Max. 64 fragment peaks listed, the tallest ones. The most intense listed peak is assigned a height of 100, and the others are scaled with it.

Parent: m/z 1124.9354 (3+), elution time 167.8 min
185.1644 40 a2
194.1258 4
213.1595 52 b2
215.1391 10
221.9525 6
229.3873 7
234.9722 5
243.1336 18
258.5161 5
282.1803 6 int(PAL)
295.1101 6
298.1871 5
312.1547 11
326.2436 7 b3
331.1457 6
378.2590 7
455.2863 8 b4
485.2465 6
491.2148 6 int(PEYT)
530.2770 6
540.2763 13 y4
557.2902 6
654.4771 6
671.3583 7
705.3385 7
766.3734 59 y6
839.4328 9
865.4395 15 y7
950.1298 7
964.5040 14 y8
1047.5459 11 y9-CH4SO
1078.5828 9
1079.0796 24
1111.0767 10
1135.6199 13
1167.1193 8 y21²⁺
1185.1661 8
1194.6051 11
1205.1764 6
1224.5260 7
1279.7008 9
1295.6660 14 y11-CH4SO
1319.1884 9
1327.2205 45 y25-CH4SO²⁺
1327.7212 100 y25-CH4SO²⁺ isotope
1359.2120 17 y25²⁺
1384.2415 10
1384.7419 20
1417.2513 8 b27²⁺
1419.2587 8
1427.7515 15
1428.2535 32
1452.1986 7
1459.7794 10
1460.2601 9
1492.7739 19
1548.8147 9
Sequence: LVLESNPTSVLPRPAASPALTFM(ox)VVPEYTTR 90%
Chemical formula: C152H246N38O46S
Monoisotopic mass: 3371.7799 Da
Intensity explained: 52%
Bonds covered: 9 of 30
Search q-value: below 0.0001
Neutral mass: 3371.784 Da

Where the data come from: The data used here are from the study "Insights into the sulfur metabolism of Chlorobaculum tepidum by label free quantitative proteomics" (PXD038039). Material from Chlorobaculum tepidum TLS was analysed. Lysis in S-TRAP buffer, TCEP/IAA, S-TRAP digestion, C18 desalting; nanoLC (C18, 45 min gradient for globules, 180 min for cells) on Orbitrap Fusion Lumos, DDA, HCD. Conditions of this sample: material: whole cell lysate; time: 40 hours post incubation. Enzyme used for proteolysis: trypsin. The method of fragmentation was HCD.